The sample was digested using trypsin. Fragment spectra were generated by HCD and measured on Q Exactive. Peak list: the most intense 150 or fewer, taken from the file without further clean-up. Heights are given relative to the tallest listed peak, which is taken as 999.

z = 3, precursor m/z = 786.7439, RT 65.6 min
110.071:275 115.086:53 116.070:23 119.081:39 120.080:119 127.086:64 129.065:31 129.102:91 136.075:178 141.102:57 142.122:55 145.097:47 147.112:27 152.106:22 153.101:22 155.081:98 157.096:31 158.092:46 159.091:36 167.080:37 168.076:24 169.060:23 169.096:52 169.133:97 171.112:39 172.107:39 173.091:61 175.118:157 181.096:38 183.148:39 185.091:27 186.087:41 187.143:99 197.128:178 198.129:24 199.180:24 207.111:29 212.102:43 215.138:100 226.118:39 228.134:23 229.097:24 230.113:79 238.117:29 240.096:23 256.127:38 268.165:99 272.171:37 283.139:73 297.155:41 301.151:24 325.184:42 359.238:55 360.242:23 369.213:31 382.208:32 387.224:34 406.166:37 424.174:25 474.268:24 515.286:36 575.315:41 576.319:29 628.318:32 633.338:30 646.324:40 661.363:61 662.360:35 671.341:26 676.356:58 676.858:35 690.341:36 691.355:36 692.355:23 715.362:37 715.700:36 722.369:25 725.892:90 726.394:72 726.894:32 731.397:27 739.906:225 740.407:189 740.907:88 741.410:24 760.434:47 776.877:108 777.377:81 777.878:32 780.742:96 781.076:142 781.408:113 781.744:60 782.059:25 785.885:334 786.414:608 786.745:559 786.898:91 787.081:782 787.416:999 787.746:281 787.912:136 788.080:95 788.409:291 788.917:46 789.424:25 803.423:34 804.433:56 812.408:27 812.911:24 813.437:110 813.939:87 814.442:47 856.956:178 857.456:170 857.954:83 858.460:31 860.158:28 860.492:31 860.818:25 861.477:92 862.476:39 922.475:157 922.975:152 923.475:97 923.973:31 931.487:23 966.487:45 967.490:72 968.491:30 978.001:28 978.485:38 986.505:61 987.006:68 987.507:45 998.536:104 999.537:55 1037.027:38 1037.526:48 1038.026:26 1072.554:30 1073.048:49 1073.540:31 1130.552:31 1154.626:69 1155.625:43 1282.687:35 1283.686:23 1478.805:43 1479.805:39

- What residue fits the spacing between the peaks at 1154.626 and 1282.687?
  The gap comes to 128.061. The residue that fits is glutamine (Q), residue mass 128.059.

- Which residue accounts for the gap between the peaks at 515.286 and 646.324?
  Difference 131.038, in line with methionine (M) (residue mass 131.040).

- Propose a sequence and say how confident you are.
  LTATQMSFPVQGVHTVAQTVSR
Estimated confidence: secure, 99%
Runners-up: none found

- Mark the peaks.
  175.118 (y1); 661.363 (y6); 760.434 (y7); 861.477 (y8); 998.536 (y9); 1154.626 (y11); 1282.687 (y12); 1478.805 (y14); 739.906 (y14++); 813.437 (y15++); 856.956 (y16++); 922.475 (y17++); 986.505 (y18++); 1037.027 (y19++); 1072.554 (y20++); 715.362 (y20+++); 215.138 (b2); 387.224 (b4); 515.286 (b5); 646.324 (b6); 158.092 (y1-NH3); 172.107 (y3-H2O++); 633.338 (y12-NH3++); 731.397 (y14-NH3++); 804.433 (y15-H2O++); 978.001 (y18-NH3++); 197.128 (b2-H2O); 268.165 (b3-H2O); 369.213 (b4-H2O); 628.318 (b6-H2O); 187.143 (a2); 780.742 (prec-H2O+++); 786.745 (prec+++); 129.102 (int(GV-CO)); 145.097 (int(TA-CO)); 155.081 (int(TA-H2O)); 157.096 (int(GV)); 171.112 (int(VA)); 173.091 (int(TA)); 186.087 (int(QG)); 212.102 (int(TQ-H2O)); 228.134 (int(VQ)); 230.113 (int(TQ)); 283.139 (int(ATQ-H2O)); 301.151 (int(ATQ)); 325.184 (int(PVQ)); 382.208 (int(PVQG)); 110.071 (Imm-H); 120.080 (Imm-F); 198.129 (b2-H2O M+1); 662.360 (y6 M+1); 715.700 (y20+++ M+1); 740.407 (y14++ M+1); 740.907 (y14++ M+2); 741.410 (y14++ M+3); 781.076 (prec-H2O+++ M+1); 781.408 (prec-H2O+++ M+2); 781.744 (prec-H2O+++ M+3); 787.081 (prec+++ M+1); 787.416 (prec+++ M+2); 787.746 (prec+++ M+3); 813.939 (y15++ M+1); 814.442 (y15++ M+2); 857.456 (y16++ M+1); 857.954 (y16++ M+2); 858.460 (y16++ M+3); 862.476 (y8 M+1); 922.975 (y17++ M+1); 923.475 (y17++ M+2); 923.973 (y17++ M+3); 987.006 (y18++ M+1); 987.507 (y18++ M+2); 999.537 (y9 M+1); 1037.526 (y19++ M+1); 1038.026 (y19++ M+2); 1073.048 (y20++ M+1); 1073.540 (y20++ M+2); 1155.625 (y11 M+1); 1283.686 (y12 M+1); 1479.805 (y14 M+1)